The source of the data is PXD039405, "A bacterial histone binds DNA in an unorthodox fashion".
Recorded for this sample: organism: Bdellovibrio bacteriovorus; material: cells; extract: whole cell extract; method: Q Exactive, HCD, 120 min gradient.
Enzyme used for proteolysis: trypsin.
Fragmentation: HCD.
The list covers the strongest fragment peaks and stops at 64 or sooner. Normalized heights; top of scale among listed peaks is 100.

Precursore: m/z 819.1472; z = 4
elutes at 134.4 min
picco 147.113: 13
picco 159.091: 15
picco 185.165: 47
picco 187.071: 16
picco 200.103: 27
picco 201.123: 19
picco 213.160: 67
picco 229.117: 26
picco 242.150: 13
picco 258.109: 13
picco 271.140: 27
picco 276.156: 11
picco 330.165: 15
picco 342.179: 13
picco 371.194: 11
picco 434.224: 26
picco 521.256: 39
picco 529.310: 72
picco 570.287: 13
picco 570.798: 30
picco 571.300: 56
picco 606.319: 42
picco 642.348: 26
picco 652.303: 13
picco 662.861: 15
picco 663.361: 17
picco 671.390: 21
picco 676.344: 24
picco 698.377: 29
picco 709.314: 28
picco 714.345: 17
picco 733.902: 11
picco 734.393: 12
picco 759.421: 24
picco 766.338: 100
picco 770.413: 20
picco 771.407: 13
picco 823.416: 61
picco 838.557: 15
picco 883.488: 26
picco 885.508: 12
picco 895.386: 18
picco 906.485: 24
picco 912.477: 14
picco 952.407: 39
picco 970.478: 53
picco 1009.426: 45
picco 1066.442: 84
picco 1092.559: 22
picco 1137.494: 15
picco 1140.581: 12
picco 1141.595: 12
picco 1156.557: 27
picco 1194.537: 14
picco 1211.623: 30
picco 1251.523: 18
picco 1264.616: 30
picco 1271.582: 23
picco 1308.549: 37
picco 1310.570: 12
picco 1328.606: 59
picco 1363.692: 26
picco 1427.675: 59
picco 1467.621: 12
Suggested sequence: VETLQAQLQEALAAAQAASAGGGAGGGEGGMSSAEK, probability 99%
PTMs: none; Chemical formula: C133H221N41O53S; Calculated monoisotopic mass: 3272.5579 Da; Error: +0.5 ppm; Bond coverage: 22 of 35; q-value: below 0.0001; Protein: Uncharacterized protein (Bd2687, Q6MJT1); Protein positions: 139-174; Organism: Bdellovibrio bacteriovorus; Observed mass: 3272.560 Da; Residues whose order the peaks leave open: V1-E2, L4-Q5, Q9-E10, L12-A20, S33-A34
Fragment ions:
147.113,y1
187.071,int. GE
200.103,int. QA
201.123,a2
229.117,b2
242.150,int. LQ
258.109,int. QE
271.140,int. AAQ
276.156,y2
330.165,b3
342.179,int. AAAQ
371.194,int. LQE
434.224,y4
521.256,y5
571.300,b5
642.348,b6
652.303,y6
709.314,y7
766.338,y8
770.413,b7
883.488,b8
895.386,y9
952.407,y10
1009.426,y11
1066.442,y12
1137.494,y13
1140.581,b10
1211.623,b11
1251.523,y15
1308.549,y16